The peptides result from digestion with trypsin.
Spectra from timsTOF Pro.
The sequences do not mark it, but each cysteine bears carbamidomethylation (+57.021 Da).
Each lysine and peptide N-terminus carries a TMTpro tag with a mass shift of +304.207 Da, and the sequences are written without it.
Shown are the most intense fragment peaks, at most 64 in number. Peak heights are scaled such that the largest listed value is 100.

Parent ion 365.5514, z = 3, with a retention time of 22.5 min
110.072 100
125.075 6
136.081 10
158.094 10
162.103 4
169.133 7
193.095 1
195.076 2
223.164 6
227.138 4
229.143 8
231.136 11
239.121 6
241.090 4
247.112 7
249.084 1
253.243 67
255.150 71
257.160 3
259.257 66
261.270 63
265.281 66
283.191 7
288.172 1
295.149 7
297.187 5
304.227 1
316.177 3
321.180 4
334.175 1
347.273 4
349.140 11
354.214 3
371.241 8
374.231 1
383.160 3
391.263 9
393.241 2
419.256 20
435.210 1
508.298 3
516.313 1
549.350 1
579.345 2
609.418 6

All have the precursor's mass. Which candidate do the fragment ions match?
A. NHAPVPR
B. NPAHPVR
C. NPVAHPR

Candidate B. Totals of matched b and y ions: 2 for A, 5 for B and 3 for C.

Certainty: good
Fragment matches: imm. H = 110.072; b_1 = 419.256; y_1-NH3 = 158.094; a_1 = 391.263; y_3 = 371.241; y_2-NH3 = 257.160; y_3-NH3 = 354.214; y_4 = 508.298; y_5 = 579.345; b_2 = 516.313